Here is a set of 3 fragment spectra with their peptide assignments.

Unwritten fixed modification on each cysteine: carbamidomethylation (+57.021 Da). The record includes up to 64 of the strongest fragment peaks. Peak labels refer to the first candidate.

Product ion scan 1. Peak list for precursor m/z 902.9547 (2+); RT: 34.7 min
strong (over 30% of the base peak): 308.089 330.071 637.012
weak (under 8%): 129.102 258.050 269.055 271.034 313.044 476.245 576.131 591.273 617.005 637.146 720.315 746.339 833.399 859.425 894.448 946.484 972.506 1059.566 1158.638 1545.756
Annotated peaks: y1-H2O 129.102; y4 476.245; y5 591.273; y6 720.315; b6 746.339; y7 833.399; b7 859.425; parent-NH3++ 894.448; y8 946.484; b8 972.506; y9 1059.566; y10 1158.638; y13 1545.756
Candidate: KMEEEVLLLEDQNSK, probability 0.90

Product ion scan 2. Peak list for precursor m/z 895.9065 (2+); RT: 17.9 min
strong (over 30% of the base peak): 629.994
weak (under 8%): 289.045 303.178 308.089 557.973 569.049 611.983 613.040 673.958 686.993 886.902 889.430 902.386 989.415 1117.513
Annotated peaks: y2 303.178; parent-H2O++ 886.902; b8 889.430; y7 902.386; y8 989.415; y9 1117.513
Candidate: ESQESLKSPEEEDQR, probability 0.90

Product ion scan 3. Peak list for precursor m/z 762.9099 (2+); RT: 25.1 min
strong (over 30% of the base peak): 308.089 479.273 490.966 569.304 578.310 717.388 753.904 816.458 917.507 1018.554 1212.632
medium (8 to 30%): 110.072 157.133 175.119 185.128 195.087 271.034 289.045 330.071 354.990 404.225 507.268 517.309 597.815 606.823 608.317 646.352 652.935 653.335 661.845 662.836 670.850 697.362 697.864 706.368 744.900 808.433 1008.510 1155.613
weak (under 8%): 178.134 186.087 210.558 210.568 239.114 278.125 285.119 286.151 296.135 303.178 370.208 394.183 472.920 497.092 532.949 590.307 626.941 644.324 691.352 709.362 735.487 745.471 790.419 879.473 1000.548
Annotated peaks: imm(H) 110.072; a2 157.133; y1 175.119; b2 185.128; internal QG 186.087; internal GH 195.087; internal HT 239.114; internal GHT-H2O 278.125; y2-NH3 286.151; internal GHT 296.135; y2 303.178; b4 370.208; internal AQGH 394.183; y3 404.225; a5 479.273; b5 507.268; y4 517.309; y10-H2O++ 569.304; y10++ 578.310; b6-H2O 590.307; y11-H2O++ 597.815; y11++ 606.823; b6 608.317; y5 646.352; y12-H2O++ 661.845; y12++ 670.850; b7-H2O 691.352; y13-H2O++ 697.362; y13-H2O++ iso1 697.864; y13++ 706.368; b7 709.362; y6 717.388; parent-H2O++ 753.904; b8-H2O 790.419; b8 808.433; y7 816.458; b9 879.473; y8 917.507; y9-H2O 1000.548; b10 1008.510; y9 1018.554; y10 1155.613; y11 1212.632
Candidate: LAQGHTTVAELTQR, probability 0.99

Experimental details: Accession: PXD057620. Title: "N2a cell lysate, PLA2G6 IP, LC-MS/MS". The sample comes from Mus musculus. The sample: strain: N2a; material: cell lysate; treatment: IgG control pull-down; medium: DMEM with 10% fetal bovine serum; extract: co-immunoprecipitation, in-gel trypsin digest. The peptides come from proteins digested with trypsin. MS/MS on Q Exactive, fragmentation by HCD.